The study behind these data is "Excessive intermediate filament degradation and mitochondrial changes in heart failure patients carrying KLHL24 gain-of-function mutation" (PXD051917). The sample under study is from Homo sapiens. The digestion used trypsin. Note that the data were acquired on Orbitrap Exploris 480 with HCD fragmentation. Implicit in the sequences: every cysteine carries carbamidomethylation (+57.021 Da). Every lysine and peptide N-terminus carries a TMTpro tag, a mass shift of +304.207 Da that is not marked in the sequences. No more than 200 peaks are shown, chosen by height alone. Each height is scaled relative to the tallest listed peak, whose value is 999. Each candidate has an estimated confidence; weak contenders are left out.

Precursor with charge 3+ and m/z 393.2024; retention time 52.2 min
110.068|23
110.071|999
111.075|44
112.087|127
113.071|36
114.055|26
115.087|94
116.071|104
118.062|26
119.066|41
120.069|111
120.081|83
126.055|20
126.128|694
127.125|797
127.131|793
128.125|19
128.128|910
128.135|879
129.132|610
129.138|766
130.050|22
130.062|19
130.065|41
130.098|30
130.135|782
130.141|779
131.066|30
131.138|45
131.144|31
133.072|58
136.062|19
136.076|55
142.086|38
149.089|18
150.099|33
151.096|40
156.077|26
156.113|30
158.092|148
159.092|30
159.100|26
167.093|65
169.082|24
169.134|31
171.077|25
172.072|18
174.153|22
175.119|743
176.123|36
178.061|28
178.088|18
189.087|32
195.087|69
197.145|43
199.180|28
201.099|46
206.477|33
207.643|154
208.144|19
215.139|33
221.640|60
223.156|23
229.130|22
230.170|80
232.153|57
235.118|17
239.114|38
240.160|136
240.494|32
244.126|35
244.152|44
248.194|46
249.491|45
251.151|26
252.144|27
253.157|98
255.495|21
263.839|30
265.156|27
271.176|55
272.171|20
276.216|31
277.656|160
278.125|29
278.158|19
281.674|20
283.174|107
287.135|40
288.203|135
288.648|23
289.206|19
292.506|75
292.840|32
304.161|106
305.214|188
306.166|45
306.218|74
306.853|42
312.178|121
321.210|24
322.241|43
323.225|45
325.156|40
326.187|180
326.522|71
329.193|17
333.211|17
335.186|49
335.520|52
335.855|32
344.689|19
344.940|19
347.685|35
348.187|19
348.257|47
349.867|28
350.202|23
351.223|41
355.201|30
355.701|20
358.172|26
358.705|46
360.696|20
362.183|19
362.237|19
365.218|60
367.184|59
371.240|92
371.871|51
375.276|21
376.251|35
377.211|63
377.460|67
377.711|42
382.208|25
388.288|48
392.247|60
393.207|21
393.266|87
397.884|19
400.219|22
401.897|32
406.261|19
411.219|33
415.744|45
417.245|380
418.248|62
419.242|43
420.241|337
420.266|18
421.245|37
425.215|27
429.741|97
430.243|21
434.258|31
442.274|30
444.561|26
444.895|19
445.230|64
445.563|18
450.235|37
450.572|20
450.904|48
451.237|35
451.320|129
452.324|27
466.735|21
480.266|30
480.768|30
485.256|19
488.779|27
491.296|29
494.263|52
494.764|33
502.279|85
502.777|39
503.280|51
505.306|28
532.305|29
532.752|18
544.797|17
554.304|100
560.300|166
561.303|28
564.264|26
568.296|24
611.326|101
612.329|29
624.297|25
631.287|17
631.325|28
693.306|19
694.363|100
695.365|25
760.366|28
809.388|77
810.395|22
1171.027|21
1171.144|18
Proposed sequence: DM(+15.99)GHLER (confident)
Modifications: oxidation on M2
Molecular formula: C42[13C]7H81N13[15N]2O16S
Precursor mass error: -2.4 ppm
Intensity explained: 63%
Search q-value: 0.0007
Protein match: Myosin light chain kinase 3 (MYLK3, Q32MK0)
Location: 56-62
Observed mass: 1176.585 Da
Order not shown by the fragments: none
Peak assignments:
m/z 110.07: immonium H
m/z 111.08: immonium H iso1
m/z 112.09: immonium R-NH3
m/z 126.13: reporter
m/z 127.13: reporter
m/z 127.13: reporter
m/z 128.13: reporter
m/z 128.13: reporter
m/z 128.14: reporter
m/z 129.13: reporter
m/z 129.14: reporter
m/z 130.14: reporter
m/z 130.14: reporter
m/z 131.14: reporter
m/z 131.14: reporter
m/z 158.09: y1-NH3
m/z 175.12: y1
m/z 176.12: y1 iso1
m/z 277.66: y4(2+)
m/z 278.16: y4(2+) iso1
m/z 287.14: y2-NH3
m/z 304.16: y2
m/z 305.21: intact tag
m/z 306.17: y5(2+)
m/z 306.22: intact tag iso1
m/z 371.87: p-CH4SO(3+)
m/z 400.22: y3-NH3
m/z 417.25: y3
m/z 418.25: y3 iso1
m/z 420.24: b1
m/z 421.25: b1 iso1
m/z 503.28: b2-CH4SO
m/z 554.30: y4
m/z 560.30: b3-CH4SO
m/z 561.30: b3-CH4SO iso1
m/z 611.33: y5
m/z 612.33: y5 iso1
m/z 624.30: b3
m/z 694.36: y6-CH4SO
m/z 695.37: y6-CH4SO iso1